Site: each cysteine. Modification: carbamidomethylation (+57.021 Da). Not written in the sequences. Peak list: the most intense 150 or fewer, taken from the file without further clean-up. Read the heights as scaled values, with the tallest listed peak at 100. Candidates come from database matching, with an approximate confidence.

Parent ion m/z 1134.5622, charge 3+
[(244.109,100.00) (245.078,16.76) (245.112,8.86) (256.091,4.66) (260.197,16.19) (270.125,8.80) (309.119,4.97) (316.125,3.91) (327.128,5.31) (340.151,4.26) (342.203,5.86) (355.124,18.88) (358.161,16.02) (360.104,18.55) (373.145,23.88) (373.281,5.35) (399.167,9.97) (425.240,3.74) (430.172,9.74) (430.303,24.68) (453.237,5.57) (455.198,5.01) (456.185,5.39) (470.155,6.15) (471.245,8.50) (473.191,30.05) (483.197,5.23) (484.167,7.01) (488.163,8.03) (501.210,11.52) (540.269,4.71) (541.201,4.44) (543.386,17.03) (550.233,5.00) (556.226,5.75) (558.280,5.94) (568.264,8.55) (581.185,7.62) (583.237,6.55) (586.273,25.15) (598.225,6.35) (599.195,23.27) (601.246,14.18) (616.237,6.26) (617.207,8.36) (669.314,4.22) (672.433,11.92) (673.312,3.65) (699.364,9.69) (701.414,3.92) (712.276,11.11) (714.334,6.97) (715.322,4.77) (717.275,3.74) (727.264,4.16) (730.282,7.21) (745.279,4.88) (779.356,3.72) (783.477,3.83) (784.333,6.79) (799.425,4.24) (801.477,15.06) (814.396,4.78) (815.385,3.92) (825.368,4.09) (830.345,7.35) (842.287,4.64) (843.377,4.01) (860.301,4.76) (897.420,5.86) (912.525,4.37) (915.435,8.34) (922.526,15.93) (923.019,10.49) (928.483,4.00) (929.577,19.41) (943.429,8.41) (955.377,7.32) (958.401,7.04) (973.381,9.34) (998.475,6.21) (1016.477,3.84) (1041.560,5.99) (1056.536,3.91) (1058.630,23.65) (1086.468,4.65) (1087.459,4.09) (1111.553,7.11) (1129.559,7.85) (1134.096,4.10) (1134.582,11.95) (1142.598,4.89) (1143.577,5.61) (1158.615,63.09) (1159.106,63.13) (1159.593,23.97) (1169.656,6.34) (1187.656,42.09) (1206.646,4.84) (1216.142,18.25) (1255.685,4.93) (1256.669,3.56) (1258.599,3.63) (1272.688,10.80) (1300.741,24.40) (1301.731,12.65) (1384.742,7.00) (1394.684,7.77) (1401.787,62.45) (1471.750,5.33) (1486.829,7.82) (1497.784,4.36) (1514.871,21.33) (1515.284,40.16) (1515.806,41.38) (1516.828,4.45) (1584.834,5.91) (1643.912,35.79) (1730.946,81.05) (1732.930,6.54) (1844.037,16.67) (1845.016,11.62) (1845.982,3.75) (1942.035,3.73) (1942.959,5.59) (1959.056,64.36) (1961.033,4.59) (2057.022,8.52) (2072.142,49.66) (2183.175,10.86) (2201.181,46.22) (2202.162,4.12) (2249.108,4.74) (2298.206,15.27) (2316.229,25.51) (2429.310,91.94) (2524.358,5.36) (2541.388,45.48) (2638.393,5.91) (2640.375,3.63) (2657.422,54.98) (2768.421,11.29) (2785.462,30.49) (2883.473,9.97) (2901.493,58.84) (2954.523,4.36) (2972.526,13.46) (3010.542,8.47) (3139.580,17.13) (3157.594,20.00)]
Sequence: GWEGADEDLIDELDLSELTLEEKEELGLLK
Estimated probability: 0.99
Formula: C149H237N33O57; Share of listed intensity explained: 62%; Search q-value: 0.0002; Source protein: PRO22 (pro22, A0A8S8ZZ05); Position in protein: 579-608; Species: Sordaria macrospora
Marked peaks:
* 244.109 = b2
* 245.078 = internal DE
* 245.112 = b2 iso1
* 260.197 = y2
* 340.151 = internal EDL-H2O
* 342.203 = internal DLI
* 358.161 = internal EDL
* 360.104 = internal DED
* 373.145 = b3
* 373.281 = y3
* 430.172 = b4
* 430.303 = y4
* 471.245 = internal EDLI
* 473.191 = internal DEDL
* 483.197 = b5-H2O
* 501.210 = b5
* 543.386 = y5
* 598.225 = b6-H2O
* 616.237 = b6
* 672.433 = y6
* 727.264 = b7-H2O
* 745.279 = b7
* 783.477 = y7-H2O
* 801.477 = y7
* 842.287 = b8-H2O
* 860.301 = b8
* 922.526 = y16(2+)
* 929.577 = y8
* 955.377 = b9-H2O
* 973.381 = b9
* 1058.630 = y9
* 1086.468 = b10
* 1158.615 = y20(2+)
* 1169.656 = y10-H2O
* 1187.656 = y10
* 1300.741 = y11
* 1384.742 = y12-NH3
* 1401.787 = y12
* 1514.871 = y13
* 1515.284 = y27(2+)
* 1643.912 = y14
* 1730.946 = y15
* 1844.037 = y16
* 1942.035 = y17-NH3
* 1959.056 = y17
* 2072.142 = y18
* 2183.175 = y19-H2O
* 2201.181 = y19
* 2298.206 = y20-H2O
* 2316.229 = y20
* 2429.310 = y21
* 2524.358 = y22-H2O
* 2640.375 = y23-NH3
* 2657.422 = y23
* 2768.421 = y24-H2O
* 2883.473 = y25-H2O
* 2901.493 = y25
* 2954.523 = y26-H2O
* 2972.526 = y26

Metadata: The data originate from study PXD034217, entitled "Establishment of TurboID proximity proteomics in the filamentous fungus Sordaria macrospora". Origin (species): Sordaria macrospora. Enzyme used for proteolysis: trypsin. The experiment used Q Exactive HF as its mass spectrometer. Charge deconvolution was applied to those fragments whose charge was readable.